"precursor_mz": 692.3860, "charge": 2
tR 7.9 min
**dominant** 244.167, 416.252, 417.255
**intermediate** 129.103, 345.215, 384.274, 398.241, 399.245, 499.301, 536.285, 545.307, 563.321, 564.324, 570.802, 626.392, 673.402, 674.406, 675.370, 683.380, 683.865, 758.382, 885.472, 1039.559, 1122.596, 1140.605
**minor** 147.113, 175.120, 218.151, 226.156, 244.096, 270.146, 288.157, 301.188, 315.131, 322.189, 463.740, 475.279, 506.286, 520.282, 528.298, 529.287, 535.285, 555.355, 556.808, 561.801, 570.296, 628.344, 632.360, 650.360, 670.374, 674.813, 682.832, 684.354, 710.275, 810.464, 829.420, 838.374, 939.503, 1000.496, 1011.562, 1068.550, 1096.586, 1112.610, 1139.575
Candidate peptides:
1. RVKN[Deamidated]GSDAPITPK [99%]
Mods: deamidation on N4
Molecular formula: C59H102N18O20
Theoretical neutral mass: 1382.7518 Da
Explained intensity: 36%
Bond coverage: 8 of 12
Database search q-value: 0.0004
Source protein: DUF2193 domain-containing protein (MMP0961, Q6LYM9)
Residues: 390-402
Organism: Methanococcus maripaludis
Precursor neutral mass: 1382.757 Da
Peak identities: 129.10 y(1)-H2O, 147.11 y(1), 226.16 y(2)-H2O, 244.17 y(2), 345.22 y(3), 384.27 b(3), 463.74 b(9)^2, 499.30 b(4), 520.28 b(10)^2, 555.36 y(5), 561.80 b(11)-H2O^2, 570.80 b(11)^2, 626.39 y(6), 683.38 parent-H2O^2, 758.38 b(7), 829.42 b(8), 885.47 y(9), 1000.50 y(10), 1011.56 a(10), 1039.56 b(10), 1112.61 a(11), 1122.60 b(11)-H2O, 1140.61 b(11)

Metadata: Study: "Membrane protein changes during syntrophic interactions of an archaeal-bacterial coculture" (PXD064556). Organisms in this study: Nitratidesulfovibrio vulgaris str. Hildenborough and Methanococcus maripaludis S2. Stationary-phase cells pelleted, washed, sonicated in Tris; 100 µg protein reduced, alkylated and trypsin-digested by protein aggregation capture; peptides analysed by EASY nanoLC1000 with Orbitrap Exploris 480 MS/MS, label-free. Experimental condition: material: whole cells; medium: CCMA medium, anaerobic, 37 °C; time: stationary phase. Protease used: trypsin. MS2 spectra: HCD, acquired on Orbitrap Exploris 480.